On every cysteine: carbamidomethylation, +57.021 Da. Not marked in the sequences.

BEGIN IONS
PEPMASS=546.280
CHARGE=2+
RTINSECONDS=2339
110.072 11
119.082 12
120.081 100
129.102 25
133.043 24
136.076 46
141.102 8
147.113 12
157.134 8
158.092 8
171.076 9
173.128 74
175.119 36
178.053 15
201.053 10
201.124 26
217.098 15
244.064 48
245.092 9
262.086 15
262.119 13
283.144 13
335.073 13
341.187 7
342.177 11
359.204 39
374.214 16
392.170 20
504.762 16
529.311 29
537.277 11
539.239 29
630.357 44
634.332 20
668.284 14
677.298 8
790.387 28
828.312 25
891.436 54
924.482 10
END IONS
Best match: SITCTGIPSR
Probability: 0.99
Modifications: only the fixed ones | Elemental formula: C44H78N14O16S | Calculated mass: 1090.5441 Da | Explained intensity: 41% | Bond coverage: 6 of 9 | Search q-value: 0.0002 | Species: Tenebrio molitor | Precursor neutral mass: 1090.545 Da | Order not fixed by the main ion series: S1-I2, G6-I7, P8-S9
Annotated peaks: y1 = 175.119; y3 = 359.204; y5 = 529.311; y6 = 630.357; y7 = 790.387; y8 = 891.436; b2 = 201.124; y1-NH3 = 158.092; y3-NH3 = 342.177; a2 = 173.128; p-H2O²⁺ = 537.277; imm(C(cam)) = 133.043
Likely interfering peptide: FNCEFGCR, charge 2, m/z 545.22; its peaks: b2 = 262.119; y3 = 392.170; y4 = 539.239; y5 = 668.284; y6 = 828.312

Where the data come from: The sample was sourced from Tenebrio molitor. Recorded for this sample: material: ovary; time: 1 days post-eclosion. Cleavage enzyme: trypsin. Fragmentation was carried out by HCD, with Q Exactive HF as the instrument.